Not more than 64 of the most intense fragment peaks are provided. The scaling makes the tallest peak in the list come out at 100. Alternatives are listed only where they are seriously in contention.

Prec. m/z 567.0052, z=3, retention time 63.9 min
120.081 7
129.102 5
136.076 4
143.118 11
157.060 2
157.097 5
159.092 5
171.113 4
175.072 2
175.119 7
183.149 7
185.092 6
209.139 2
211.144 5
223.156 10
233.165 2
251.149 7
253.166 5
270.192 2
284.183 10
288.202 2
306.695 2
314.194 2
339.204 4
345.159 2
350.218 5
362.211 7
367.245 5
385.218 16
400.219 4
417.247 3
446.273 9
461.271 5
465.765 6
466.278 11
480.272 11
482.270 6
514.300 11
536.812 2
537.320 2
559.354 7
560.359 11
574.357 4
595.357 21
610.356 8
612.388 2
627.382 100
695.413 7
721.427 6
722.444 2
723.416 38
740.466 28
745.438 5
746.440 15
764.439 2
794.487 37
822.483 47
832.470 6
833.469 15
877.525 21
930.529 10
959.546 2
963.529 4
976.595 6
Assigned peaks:
ion	m/z
int. PL-28	183.149
int. PL	211.144
int. HL-28	223.156
int. HL	251.149
b2-17	253.166
b2	270.192
y5(2+)	314.194
int. PLQ	339.204
int. VHL	350.218
b6(2+)	362.211
int. PIR	367.245
b3	385.218
y3-17	400.219
y3	417.247
b8(2+)	480.272
b4	482.270
b9(2+)	536.812
b5	595.357
y5-17	610.356
y5	627.382
b6	723.416
y6	740.466
a7	794.487
b7	822.483
y7	877.525
b8	959.546
y8	976.595
Sequence: LRDPLQVHLPIREL - secure, 99%
Modified residues: none; Calculated mass: 1697.9941 Da; Intensity explained: 65%; Backbone bonds with an ion: 9 of 13; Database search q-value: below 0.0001; From protein: Calcium uniporter protein (DPMN_035706, A0A9D4RN81); Protein's organism: Dreissena polymorpha; Measured neutral mass: 1697.994 Da; Residues whose order the peaks leave open: L1-R2, P10-I11, R12-L14

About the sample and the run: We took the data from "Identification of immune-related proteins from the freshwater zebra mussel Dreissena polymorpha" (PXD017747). The sample was sourced from Dreissena polymorpha. enzyme=trypsin. Spectra from Q Exactive HF.